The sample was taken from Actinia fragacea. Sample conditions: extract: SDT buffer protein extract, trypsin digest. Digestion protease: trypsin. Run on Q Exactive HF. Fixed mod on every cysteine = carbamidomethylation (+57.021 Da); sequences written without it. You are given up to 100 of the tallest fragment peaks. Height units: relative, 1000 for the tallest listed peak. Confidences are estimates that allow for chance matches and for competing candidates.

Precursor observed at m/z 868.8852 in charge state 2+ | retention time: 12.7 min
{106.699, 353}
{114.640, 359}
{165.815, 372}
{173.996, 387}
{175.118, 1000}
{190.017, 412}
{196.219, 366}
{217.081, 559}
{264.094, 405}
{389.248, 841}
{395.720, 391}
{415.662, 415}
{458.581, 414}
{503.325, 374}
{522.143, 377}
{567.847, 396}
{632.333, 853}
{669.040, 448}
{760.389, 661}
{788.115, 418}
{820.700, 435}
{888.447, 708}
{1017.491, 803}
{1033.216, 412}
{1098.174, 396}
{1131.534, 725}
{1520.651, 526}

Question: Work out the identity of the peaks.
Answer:
mz,ion
175.12,y1 +R
389.25,y3 +TI
632.33,y5 +NE
760.39,y6 +Q
888.45,y7 +Q
1017.49,y8 +E
1131.53,y9 +N
217.08,b2 +SE

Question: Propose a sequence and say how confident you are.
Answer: SESTSNNEQQNETIR (confident, 99%)

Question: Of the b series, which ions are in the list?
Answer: b2.

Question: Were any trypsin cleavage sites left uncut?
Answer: No missed cleavages.

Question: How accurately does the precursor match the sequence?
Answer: A theoretical m/z of 868.8877 puts the error at -2.9 ppm.